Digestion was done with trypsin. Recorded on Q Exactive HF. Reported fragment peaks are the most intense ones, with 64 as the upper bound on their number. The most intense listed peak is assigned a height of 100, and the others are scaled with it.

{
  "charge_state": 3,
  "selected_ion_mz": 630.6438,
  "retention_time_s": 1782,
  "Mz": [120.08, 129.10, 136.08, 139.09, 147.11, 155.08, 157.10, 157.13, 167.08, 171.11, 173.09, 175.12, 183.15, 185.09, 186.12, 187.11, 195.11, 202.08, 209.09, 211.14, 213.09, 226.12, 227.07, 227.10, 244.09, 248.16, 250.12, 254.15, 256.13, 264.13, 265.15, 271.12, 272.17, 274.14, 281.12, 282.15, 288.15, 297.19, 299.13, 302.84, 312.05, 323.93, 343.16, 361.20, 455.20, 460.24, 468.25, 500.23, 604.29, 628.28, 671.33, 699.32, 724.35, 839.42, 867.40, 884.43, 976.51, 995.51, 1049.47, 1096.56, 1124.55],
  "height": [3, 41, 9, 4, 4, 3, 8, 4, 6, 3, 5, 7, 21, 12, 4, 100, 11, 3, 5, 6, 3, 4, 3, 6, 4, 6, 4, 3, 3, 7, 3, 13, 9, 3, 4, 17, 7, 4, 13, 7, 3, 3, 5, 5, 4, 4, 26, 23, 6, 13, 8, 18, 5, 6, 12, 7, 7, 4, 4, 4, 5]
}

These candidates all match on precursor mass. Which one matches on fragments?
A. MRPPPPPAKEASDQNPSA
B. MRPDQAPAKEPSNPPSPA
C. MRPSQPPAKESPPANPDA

Answer: B, MRPDQAPAKEPSNPPSPA.

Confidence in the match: 99%
Peak labels:
y2 187.11
y5 468.25
b4 500.23
b6 699.32
internal PPS 282.15
internal PSN 299.13
b2-NH3 271.12
b5 628.28
b8 867.40
internal PS 185.09
internal PP 195.11
internal PS-CO 157.10
a6 671.33
b2 288.15
internal PPS-H2O 264.13
internal EP 227.10
internal PS-H2O 167.08
a8 839.42
b10 1124.55
internal EP-H2O 209.09
internal DQ 244.09
a10 1096.56
internal PAK 297.19
b9 995.51
internal PSN-H2O 281.12
y3-H2O 256.13
y3 274.14
internal PD 213.09
internal SN 202.08